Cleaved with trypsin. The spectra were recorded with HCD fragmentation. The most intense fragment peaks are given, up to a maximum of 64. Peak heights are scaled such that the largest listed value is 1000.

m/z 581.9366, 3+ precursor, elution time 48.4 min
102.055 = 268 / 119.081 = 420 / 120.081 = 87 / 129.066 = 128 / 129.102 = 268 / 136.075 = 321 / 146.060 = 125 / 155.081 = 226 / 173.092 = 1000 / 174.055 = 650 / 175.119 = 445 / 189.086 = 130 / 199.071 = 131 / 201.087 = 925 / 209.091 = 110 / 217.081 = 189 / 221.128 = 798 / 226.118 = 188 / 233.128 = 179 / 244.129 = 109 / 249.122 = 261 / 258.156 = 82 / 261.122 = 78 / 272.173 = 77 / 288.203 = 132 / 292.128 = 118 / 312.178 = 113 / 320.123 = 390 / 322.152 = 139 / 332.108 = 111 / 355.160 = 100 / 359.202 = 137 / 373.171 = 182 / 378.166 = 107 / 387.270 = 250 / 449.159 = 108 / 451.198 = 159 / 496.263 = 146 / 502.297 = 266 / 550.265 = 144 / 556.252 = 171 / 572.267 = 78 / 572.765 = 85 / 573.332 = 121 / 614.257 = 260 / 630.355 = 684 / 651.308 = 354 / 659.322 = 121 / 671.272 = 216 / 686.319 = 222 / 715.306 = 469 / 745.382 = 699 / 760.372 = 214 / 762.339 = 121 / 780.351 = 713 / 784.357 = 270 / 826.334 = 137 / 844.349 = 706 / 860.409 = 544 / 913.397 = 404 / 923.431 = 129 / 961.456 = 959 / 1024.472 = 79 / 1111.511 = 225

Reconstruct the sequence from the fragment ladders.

The neutral mass is 1742.788 Da for the 3+ precursor at m/z 581.9366.

y series, read from the C-terminus, beginning at water plus a proton (19.018):
y1 175.119: +156.101 = R
y2 272.173: +97.054 = P
y3 359.202: +87.029 = S
y4 496.263: +137.061 = H
y5 659.322: +163.059 = Y
y6 760.372: +101.050 = T
y7 923.431: +163.059 = Y
y8 1024.472: +101.041 = T
y9 1111.511: +87.039 = S
Step from the last y ion to MH+: 632.28 = an unresolved gap

Stepping through the b ions from the N-terminus, beginning from a proton (1.007):
b2 244.129: +243.122 = a mass that would fit D + K, or R + S
b3 373.171: +129.042 = E

Given the precursor mass, the b ion at 373.171 and the y ion at 1111.511 break bonds that are 260.12 apart: a mass that would fit L/I + M(+15.99), or P + Y

So far the sequence reads (243.122 Da)E(260.12 Da)STYTYHSPR, with masses in place of the unread parts.

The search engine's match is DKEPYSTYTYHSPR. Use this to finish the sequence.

243.122 = DK (calculated 243.122)
260.12 = PY (calculated 260.116)
Peptide mass: 1742.790 Da (calculated).

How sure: 0.99
Marked peaks: 102.06 immonium E; 136.08 immonium Y; 175.12 y_1; 226.12 b_2-18; 244.13 b_2; 272.17 y_2; 355.16 b_3-18; 359.20 y_3; 373.17 b_3; 496.26 y_4; 556.25 y_9^2; 659.32 y_5; 686.32 y_11^2; 760.37 y_6; 923.43 y_7; 1024.47 y_8; 1111.51 y_9